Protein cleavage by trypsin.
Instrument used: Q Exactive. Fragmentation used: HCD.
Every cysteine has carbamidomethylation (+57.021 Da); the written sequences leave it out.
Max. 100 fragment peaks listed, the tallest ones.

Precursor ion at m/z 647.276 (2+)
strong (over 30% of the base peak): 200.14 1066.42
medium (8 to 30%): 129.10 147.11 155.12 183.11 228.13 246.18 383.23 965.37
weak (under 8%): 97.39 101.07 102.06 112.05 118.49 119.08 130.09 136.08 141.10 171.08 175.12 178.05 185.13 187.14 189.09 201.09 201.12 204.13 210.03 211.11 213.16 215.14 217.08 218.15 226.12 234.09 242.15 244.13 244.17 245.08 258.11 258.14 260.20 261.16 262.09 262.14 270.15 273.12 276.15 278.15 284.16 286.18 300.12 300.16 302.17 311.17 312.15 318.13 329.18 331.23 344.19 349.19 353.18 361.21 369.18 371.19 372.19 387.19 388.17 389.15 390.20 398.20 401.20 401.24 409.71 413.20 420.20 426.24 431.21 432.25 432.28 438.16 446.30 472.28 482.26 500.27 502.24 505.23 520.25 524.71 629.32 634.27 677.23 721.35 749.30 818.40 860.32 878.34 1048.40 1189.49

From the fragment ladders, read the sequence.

Given a precursor m/z of 647.276 and a charge of 2+, the neutral mass equals 1292.537 Da.

y ions, from the C-terminus, starting at water plus a proton (19.018):
y1 147.11: +128.09 = K
y2 261.16: +114.05 = N
y3 390.20: +129.04 = E
y4 505.23: +115.03 = D
y5 634.27: +129.04 = E
y6 749.30: +115.03 = D
y7 878.34: +129.04 = E
y8 965.37: +87.03 = S
y9 1066.42: +101.05 = T
Intact peptide (MH+) less the final y ion: 227.12 = perhaps A + R, or L/I + N, or Q + V (order unknown)

b series, read from the N-terminus, starting from a proton (1.007):
b2 228.13: +227.12 = perhaps A + R, or L/I + N, or Q + V (order unknown)
b3 329.18: +101.05 = T

The steps fix <227.12>TSEDEDENK, where a mass stands for residues that they leave open.

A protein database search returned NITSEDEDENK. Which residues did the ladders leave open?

227.12 = NI (calculated 227.127)
Peptide mass: 1292.537 Da (calculated).

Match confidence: 0.99
Peak identities:
Imm-E	102.06
y1-H2O	129.10
y1-NH3	130.09
y1	147.11
TS-H2O internal	171.08
IT-CO internal	187.14
TS internal	189.09
a2	200.14
b2-NH3	211.11
IT internal	215.14
SE internal	217.08
b2	228.13
y2-NH3	244.13
ED internal	245.08
y2	261.16
ITS-H2O internal	284.16
TSE-H2O internal	300.12
ITS internal	302.17
b3-H2O	311.17
b3-NH3	312.15
TSE internal	318.13
b3	329.18
y3-H2O	372.19
y3	390.20
b4-H2O	398.20
ITSE internal	431.21
y4	505.23
y9-H2O²⁺	524.71
y5	634.27
y6	749.30
y7-H2O	860.32
y7	878.34
y8	965.37
y9-H2O	1048.40
y9	1066.42